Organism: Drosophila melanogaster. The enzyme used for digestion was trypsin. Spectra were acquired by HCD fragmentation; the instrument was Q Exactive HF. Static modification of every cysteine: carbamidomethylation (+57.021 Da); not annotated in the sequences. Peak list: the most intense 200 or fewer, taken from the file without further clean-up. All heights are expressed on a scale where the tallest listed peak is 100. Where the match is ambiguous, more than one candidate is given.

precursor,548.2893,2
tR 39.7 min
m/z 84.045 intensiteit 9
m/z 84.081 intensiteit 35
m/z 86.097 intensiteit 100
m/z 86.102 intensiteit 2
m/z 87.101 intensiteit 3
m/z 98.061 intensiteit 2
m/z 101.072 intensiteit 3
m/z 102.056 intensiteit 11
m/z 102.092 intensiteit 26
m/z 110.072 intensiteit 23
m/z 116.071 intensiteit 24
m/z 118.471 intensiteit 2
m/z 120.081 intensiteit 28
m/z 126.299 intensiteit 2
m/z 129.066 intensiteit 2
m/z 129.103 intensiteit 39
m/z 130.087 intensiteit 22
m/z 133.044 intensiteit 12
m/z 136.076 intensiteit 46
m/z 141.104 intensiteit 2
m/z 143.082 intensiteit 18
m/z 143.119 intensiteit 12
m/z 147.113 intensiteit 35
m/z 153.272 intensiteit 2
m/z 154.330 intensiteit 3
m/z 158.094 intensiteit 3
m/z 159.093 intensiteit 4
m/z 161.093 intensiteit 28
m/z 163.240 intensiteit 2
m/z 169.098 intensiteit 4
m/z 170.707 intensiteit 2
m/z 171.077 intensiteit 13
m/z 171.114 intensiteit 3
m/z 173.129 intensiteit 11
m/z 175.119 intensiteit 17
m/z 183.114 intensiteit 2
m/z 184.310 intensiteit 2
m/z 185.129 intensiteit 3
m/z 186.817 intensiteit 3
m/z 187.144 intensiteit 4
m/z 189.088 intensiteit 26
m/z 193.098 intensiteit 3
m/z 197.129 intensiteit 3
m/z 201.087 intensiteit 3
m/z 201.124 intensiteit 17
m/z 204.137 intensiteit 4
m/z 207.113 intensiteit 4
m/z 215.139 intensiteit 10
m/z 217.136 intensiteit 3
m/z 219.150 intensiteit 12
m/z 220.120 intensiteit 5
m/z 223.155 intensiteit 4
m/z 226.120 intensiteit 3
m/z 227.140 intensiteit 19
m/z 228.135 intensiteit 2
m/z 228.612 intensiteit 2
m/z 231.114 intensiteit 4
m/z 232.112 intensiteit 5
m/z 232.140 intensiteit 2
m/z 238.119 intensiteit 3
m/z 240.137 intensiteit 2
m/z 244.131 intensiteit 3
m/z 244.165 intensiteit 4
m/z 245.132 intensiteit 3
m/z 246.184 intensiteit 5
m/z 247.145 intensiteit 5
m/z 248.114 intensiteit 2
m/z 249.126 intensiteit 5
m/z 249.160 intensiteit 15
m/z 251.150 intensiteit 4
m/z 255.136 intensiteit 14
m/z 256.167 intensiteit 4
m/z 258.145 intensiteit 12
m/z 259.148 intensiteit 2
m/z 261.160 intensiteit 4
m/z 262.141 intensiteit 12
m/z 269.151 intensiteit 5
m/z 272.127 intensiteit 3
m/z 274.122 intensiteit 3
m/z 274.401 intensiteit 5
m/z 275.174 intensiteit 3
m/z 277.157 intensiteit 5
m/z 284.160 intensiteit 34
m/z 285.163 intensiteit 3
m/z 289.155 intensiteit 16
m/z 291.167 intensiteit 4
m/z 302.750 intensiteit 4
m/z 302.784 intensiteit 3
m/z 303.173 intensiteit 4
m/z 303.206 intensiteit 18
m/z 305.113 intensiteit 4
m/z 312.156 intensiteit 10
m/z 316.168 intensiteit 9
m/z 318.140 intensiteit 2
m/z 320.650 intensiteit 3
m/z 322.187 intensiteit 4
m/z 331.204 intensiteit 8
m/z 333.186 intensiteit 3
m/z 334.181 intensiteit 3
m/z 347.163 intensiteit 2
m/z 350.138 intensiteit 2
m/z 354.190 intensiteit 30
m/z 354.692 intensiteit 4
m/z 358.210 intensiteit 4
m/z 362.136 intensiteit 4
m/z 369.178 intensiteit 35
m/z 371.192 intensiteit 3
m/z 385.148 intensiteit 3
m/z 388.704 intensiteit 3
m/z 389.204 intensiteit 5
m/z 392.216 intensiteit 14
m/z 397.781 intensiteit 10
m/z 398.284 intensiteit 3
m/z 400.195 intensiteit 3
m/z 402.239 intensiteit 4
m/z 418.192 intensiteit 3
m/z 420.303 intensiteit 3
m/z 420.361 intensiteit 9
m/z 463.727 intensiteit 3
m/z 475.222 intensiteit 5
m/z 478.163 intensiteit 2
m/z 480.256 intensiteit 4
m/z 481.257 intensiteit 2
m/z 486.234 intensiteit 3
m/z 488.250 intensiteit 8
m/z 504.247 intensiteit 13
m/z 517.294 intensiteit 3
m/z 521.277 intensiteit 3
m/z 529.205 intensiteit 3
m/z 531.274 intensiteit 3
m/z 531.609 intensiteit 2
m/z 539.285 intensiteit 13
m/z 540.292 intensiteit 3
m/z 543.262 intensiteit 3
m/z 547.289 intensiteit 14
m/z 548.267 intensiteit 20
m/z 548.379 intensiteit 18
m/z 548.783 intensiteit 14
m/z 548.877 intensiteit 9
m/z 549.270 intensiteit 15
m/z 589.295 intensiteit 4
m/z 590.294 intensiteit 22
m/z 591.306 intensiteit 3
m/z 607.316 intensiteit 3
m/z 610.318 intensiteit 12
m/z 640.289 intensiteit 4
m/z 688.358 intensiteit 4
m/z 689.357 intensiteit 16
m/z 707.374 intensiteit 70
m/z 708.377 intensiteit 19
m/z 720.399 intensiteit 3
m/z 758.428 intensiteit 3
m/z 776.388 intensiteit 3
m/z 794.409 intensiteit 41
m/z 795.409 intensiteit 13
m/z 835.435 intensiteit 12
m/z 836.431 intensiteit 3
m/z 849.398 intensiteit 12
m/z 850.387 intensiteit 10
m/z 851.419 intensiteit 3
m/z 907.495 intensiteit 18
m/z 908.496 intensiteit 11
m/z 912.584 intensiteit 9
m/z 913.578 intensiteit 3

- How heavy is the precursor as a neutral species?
  Result 1094.564 Da; calc: (m/z − 1.00728) × 2.

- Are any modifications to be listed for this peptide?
  The answer is no.

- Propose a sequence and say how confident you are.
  {"STLSPAFTGSK": 0.99}

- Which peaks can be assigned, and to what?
  86.097 → imm. L/I
707.374 → y7
794.409 → y8
129.103 → y1-H2O
147.113 → y1
84.081 → imm. K-NH3
284.160 → b3-H2O
354.190 → y7^2
120.081 → imm. F
161.093 → a2
189.088 → b2
130.087 → y1-NH3
708.377 → y7 M+1
907.495 → y9
201.124 → int(LS)
689.357 → y7-H2O
392.216 → y4
539.285 → y5
171.077 → b2-H2O
795.409 → y8 M+1
610.318 → y6
908.496 → y9 M+1
173.129 → int(LS-CO)
215.139 → int(TL)
316.168 → int(PAF)
389.204 → b4
249.126 → int(FT)
231.114 → int(FT-H2O)
354.692 → y7^2 M+1
187.144 → int(TL-CO)
291.167 → y3
169.098 → int(PA)
521.277 → y5-H2O
388.704 → y8-H2O^2
371.192 → b4-H2O
540.292 → y5 M+1
197.129 → int(TL-H2O)
285.163 → b3-H2O M+1
87.101 → imm. L/I M+1
183.114 → int(LS-H2O)
141.104 → int(PA-CO)

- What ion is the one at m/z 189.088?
  The peak at m/z 189.088 is b2: the first 2 residues (ST), charge 1+.

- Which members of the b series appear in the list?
  b2 and b4.

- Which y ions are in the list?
  y1, y3, y4, y5, y6, y7, y8 and y9.

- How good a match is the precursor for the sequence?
  m/z (calc) = 548.2877; error = +3.0 ppm.